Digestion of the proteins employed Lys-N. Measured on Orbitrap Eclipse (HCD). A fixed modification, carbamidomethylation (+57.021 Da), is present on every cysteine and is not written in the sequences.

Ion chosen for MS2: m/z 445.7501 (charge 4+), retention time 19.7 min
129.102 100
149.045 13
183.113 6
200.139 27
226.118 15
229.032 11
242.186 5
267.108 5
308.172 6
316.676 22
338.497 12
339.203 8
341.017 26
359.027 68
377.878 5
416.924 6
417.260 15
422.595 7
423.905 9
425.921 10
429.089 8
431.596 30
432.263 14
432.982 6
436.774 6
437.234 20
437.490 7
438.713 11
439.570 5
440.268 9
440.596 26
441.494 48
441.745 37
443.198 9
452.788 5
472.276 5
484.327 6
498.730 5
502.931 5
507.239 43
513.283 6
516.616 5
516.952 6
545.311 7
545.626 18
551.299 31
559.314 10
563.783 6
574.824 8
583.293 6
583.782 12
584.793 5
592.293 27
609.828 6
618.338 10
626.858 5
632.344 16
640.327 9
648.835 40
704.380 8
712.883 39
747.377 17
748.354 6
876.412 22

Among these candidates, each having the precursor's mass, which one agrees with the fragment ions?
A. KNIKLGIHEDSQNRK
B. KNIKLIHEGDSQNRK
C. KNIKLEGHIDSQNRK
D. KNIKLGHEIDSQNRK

It's A: KNIKLGIHEDSQNRK. Matched b and y ion counts: 19 for A, 13 for B, 13 for C and 14 for D.

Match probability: 0.99
Peak identities:
417.26 → y3
545.31 → y4
632.34 → y5
316.68 → y5(2+)
747.38 → y6
876.41 → y7
438.71 → y7(2+)
507.24 → y8(2+)
338.50 → y8(3+)
563.78 → y9(2+)
592.29 → y10(2+)
648.84 → y11(2+)
712.88 → y12(2+)
513.28 → y13(3+)
551.30 → y14(3+)
484.33 → b4
452.79 → b8(2+)
574.82 → b10(2+)
618.34 → b11(2+)
129.10 → y1-H2O
498.73 → y8-NH3(2+)
583.29 → y10-H2O(2+)
583.78 → y10-NH3(2+)
640.33 → y11-NH3(2+)
704.38 → y12-NH3(2+)
226.12 → b2-NH3
339.20 → b3-NH3
609.83 → b11-NH3(2+)
441.49 → p-NH3(4+)
242.19 → internal IK
267.11 → internal HE
308.17 → internal GIH
441.75 → p-NH3(4+) M+1